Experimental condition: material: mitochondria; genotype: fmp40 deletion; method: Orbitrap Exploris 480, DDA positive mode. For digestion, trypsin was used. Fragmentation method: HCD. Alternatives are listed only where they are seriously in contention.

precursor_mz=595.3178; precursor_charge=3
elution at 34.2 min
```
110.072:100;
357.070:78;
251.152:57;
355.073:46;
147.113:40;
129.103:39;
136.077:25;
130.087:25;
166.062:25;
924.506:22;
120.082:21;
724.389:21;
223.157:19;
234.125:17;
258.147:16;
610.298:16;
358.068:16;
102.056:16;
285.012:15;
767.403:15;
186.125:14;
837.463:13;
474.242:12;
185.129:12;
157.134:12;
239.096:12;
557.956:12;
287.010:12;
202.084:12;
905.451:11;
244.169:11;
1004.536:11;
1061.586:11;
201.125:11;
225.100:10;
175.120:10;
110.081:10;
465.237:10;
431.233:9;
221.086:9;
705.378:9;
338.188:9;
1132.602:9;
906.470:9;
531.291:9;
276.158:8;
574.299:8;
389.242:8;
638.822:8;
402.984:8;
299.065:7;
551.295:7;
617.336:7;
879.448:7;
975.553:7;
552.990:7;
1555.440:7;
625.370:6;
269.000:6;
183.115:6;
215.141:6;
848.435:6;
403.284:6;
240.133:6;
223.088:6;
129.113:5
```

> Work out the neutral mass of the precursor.
Neutral mass: 1782.932 Da; formula: (m/z − 1.00728) × 3.

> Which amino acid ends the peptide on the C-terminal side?
It is lysine (K).

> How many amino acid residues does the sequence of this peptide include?
16 residues in total.

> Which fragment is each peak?
  102.056 E immonium
  110.072 H immonium
  120.082 F immonium
  129.103 y1-H2O
  130.087 y1-NH3
  147.113 y1
  183.115 internal-VT-H2O
  201.125 internal-VT
  202.084 internal-SN
  215.141 internal-TL
  223.157 a2
  225.100 internal-HS
  251.152 b2
  258.147 y2-H2O
  276.158 y2
  338.188 b3
  389.242 y3
  465.237 b9-H2O++
  474.242 b9++
  531.291 y9++
  551.295 b5
  574.299 b11++
  617.336 y11++
  638.822 b12-H2O++
  705.378 b7-H2O
  724.389 y6
  767.403 y14++
  837.463 y7
  924.506 y8
  1061.586 y9
  1132.602 y10

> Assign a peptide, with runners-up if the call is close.
  LHSNVTAHSLSFTLEK | 99%

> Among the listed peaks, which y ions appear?
y1, y2, y3, y6, y7, y8, y9, y10, y11 and y14.